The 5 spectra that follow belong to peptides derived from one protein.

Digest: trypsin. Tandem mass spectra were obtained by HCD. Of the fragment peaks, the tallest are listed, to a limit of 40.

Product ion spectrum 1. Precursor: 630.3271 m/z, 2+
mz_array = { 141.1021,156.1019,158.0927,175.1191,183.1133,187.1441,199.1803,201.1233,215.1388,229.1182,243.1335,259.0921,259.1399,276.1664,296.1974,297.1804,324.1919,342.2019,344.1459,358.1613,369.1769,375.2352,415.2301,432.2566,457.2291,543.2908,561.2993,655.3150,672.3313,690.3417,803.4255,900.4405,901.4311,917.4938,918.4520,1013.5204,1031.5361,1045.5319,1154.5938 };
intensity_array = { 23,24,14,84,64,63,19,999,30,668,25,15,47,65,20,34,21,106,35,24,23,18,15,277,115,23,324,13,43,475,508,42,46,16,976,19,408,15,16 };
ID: DLLDLEEGVTR
Est. probability: 99%
Alternatives: n/a
Fragment matches: y1-17 = 158.09 | y1 = 175.12 | a2 = 201.12 | internal LE-28 = 215.14 | b2 = 229.12 | internal LE = 243.13 | internal EE = 259.09 | y2-17 = 259.14 | y2 = 276.17 | b3-18 = 324.19 | b3 = 342.20 | internal DLE = 358.16 | y3 = 375.24 | y4-17 = 415.23 | y4 = 432.26 | b4 = 457.23 | y5-18 = 543.29 | y5 = 561.30 | y6-18 = 672.33 | y6 = 690.34 | y7 = 803.43 | y8-18 = 900.44 | y8-17 = 901.43 | y8 = 918.45 | y9-18 = 1013.52 | y9 = 1031.54

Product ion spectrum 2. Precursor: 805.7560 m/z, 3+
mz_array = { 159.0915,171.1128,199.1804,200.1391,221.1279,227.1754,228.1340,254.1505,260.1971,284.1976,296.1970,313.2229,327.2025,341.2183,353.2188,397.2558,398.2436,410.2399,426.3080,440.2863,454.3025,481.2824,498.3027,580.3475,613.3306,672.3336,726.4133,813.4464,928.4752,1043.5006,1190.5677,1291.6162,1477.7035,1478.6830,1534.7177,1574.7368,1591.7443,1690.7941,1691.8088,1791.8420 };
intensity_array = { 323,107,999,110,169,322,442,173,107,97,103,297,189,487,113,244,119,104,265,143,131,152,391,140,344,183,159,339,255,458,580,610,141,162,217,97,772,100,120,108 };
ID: LLGGIVATVGGWTFDDSIDTHLK
Est. probability: 99%
Alternatives: n/a
Fragment matches: imm W = 159.09 | internal LG = 171.11 | a2 = 199.18 | b2 = 227.18 | internal LGG = 228.13 | y2 = 260.20 | b3 = 284.20 | a4 = 313.22 | internal GGIV = 327.20 | b4 = 341.22 | y3 = 397.26 | a5 = 426.31 | b5 = 454.30 | y4 = 498.30 | y5 = 613.33 | y6 = 726.41 | y7 = 813.45 | y8 = 928.48 | y9 = 1043.50 | y10 = 1190.57 | y11 = 1291.62 | y12 = 1477.70 | y13 = 1534.72 | y14 = 1591.74 | y15 = 1690.79 | y15 iso1 = 1691.81 | y16 = 1791.84

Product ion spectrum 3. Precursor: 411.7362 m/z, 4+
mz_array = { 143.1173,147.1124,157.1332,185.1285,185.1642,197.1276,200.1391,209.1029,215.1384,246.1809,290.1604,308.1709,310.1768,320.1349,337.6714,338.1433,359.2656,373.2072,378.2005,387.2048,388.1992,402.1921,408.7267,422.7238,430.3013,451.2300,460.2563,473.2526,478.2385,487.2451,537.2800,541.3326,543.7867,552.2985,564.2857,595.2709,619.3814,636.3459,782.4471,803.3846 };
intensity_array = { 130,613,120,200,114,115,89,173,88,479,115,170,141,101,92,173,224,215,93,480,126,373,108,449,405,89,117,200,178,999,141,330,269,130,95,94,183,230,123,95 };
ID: GIHTQVHAELQALVK
Est. probability: 99%
Alternatives: n/a
Fragment matches: a2 = 143.12 | y1 = 147.11 | internal AL-28 = 157.13 | internal AL = 185.13 | internal HA = 209.10 | y2 = 246.18 | b3-18 = 290.16 | b3 = 308.17 | internal HAE-18 = 320.13 | internal HAE = 338.14 | y3 = 359.27 | b7-18^2+ = 378.20 | b7^2+ = 387.20 | b8^2+ = 422.72 | y4 = 430.30 | internal HAEL = 451.23 | b9-18^2+ = 478.24 | b9^2+ = 487.25 | b5 = 537.28 | y5-17 = 541.33 | b10^2+ = 543.79 | b6 = 636.35

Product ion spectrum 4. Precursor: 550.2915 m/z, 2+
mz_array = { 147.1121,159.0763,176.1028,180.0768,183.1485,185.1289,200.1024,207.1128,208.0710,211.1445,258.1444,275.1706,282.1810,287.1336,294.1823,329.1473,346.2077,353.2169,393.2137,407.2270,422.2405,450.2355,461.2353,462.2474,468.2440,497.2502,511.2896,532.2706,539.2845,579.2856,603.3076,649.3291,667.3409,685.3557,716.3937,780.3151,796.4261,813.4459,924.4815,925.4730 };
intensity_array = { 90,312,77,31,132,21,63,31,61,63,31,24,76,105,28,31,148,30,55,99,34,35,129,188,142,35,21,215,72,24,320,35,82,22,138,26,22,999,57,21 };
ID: SAQPLAADAQK
Est. probability: 99%
Alternatives: n/a
Fragment matches: y1 = 147.11 | b2 = 159.08 | internal PL-28 = 183.15 | internal LA = 185.13 | internal AQ = 200.10 | internal PL = 211.14 | y2-17 = 258.14 | y2 = 275.17 | internal PLA = 282.18 | b3 = 287.13 | internal AADA = 329.15 | y3 = 346.21 | internal PLAA = 353.22 | y8^2+ = 407.23 | y4 = 461.24 | y9-18^2+ = 462.25 | internal PLAAD = 468.24 | y5 = 532.27 | internal PLAADA = 539.28 | y6 = 603.31 | y7 = 716.39 | y8-17 = 796.43 | y8 = 813.45 | y9-17 = 924.48

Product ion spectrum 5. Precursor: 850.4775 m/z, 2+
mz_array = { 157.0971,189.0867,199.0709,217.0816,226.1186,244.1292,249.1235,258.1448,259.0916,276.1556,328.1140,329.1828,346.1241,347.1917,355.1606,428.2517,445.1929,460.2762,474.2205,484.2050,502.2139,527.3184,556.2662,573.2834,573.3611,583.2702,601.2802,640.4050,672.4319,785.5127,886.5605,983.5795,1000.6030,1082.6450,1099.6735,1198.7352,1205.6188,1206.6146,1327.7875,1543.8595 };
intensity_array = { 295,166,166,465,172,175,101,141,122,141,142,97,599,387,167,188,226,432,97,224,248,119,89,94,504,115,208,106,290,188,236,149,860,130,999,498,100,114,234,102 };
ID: GVSEEVVNTLVLLAEK
Est. probability: 99%
Alternatives: n/a
Fragment matches: b2 = 157.10 | internal SE-28 = 189.09 | internal SE-18 = 199.07 | internal SE = 217.08 | b3-18 = 226.12 | b3 = 244.13 | y2-18 = 258.14 | internal EE = 259.09 | y2 = 276.16 | internal SEE-18 = 328.11 | y3-18 = 329.18 | internal SEE = 346.12 | y3 = 347.19 | b4-18 = 355.16 | internal VNTL = 428.25 | internal VSEE = 445.19 | y4 = 460.28 | a5 = 474.22 | b5-18 = 484.21 | b5 = 502.21 | a6 = 573.28 | y5 = 573.36 | b6-18 = 583.27 | b6 = 601.28 | y6 = 672.43 | y7 = 785.51 | y8 = 886.56 | y9-17 = 983.58 | y9 = 1000.60 | y10-17 = 1082.65 | y10 = 1099.67 | y11 = 1198.74 | y12 = 1327.79 | y14 = 1543.86

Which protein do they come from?
ATP synthase subunit delta (atpH, Q6MGM4, Bdellovibrio bacteriovorus).

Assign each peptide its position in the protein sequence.
GIHTQVHAELQALVK (22-36), GVSEEVVNTLVLLAEK (70-85), DLLDLEEGVTR (100-110), SAQPLAADAQK (115-125), LLGGIVATVGGWTFDDSIDTHLK (149-171).

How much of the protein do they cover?
They cover 76 of 182 residues (42%).